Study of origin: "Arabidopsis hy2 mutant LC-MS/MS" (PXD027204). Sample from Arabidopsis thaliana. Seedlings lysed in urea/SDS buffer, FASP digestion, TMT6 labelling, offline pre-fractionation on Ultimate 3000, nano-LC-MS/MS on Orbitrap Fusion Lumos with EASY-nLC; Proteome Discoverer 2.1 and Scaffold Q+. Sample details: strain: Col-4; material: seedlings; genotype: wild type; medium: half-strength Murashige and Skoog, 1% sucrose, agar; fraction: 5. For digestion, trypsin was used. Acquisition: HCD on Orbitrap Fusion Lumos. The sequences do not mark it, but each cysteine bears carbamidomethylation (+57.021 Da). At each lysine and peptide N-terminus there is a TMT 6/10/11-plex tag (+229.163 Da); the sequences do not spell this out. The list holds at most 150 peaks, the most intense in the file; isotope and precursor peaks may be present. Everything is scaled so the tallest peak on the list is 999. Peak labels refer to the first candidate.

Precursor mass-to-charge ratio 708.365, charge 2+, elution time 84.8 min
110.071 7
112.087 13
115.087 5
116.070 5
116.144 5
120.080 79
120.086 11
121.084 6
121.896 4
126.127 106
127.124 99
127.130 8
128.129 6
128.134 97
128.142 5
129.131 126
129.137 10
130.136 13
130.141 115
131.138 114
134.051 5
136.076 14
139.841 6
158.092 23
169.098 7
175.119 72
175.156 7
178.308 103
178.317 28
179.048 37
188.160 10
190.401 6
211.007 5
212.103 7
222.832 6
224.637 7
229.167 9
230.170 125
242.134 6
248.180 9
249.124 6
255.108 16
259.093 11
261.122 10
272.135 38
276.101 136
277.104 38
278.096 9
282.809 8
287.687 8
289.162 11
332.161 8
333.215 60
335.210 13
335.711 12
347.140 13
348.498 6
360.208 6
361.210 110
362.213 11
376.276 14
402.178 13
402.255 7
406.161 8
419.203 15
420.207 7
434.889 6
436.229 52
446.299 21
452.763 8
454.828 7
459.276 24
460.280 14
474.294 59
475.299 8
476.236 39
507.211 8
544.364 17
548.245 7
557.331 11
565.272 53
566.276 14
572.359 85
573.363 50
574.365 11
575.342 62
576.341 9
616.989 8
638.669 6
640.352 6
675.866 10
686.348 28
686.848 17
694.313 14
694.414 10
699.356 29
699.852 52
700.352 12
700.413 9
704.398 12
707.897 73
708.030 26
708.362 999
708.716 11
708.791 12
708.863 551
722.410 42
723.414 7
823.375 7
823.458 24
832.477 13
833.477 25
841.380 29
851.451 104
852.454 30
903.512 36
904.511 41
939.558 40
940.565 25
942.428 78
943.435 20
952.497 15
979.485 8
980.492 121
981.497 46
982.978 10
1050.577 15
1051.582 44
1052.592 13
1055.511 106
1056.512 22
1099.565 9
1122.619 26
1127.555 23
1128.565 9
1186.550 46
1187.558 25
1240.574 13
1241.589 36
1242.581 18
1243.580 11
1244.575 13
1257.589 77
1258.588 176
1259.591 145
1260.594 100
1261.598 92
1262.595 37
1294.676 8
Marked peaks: 175.119 = y1 +R | 289.162 = y2 +N | 436.229 = y3 +F | 565.272 = y4 +E | 694.313 = y5 +E | 841.380 = y6 +F | 942.428 = y7 +T | 1055.511 = y8 +I | 361.210 = b1 +M | 474.294 = b2 +I | 575.342 = b3 +T | 722.410 = b4 +F | 851.451 = b5 +E | 980.492 = b6 +E | 1127.555 = b7 +F | 158.092 = y1-NH3 | 272.135 = y2-NH3 | 419.203 = y3-NH3 | 548.245 = y4-NH3 | 823.375 = y6-H2O | 557.331 = b3-H2O | 704.398 = b4-H2O | 333.215 = a1 | 446.299 = a2 | 694.414 = a4 | 823.458 = a5 | 952.497 = a6 | 1099.565 = a7 | 699.356 = p-H2O^2+ | 699.852 = p-NH3^2+ | 708.362 = p^2+ | 249.124 = int TF | 259.093 = int EE | 406.161 = int FEE | 507.211 = int TFEE | 112.087 = imm. R-NH3 | 120.080 = imm. F | 230.170 = tag ion | 126.127 = tag reporter | 127.124 = tag reporter | 127.130 = tag reporter | 128.129 = tag reporter | 128.134 = tag reporter | 128.142 = tag reporter | 129.131 = tag reporter | 129.137 = tag reporter | 130.136 = tag reporter | 130.141 = tag reporter | 131.138 = tag reporter | 121.084 = imm. F isotope | 362.213 = b1 isotope | 420.207 = y3-NH3 isotope | 475.299 = b2 isotope | 566.276 = y4 isotope | 576.341 = b3 isotope | 700.352 = p-NH3^2+ isotope | 708.863 = p^2+ isotope | 723.414 = b4 isotope | 852.454 = b5 isotope | 943.435 = y7 isotope | 981.497 = b6 isotope | 1056.512 = y8 isotope | 1128.565 = b7 isotope
Candidates:
1) MITFEEFNR	very high, 99%
Mods: only the fixed ones
Chemical formula: C61[13C]4H99N14[15N]O18S
Theoretical neutral mass: 1414.7118 Da
Intensity explained: 65%
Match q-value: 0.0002
Measured neutral mass: 1414.715 Da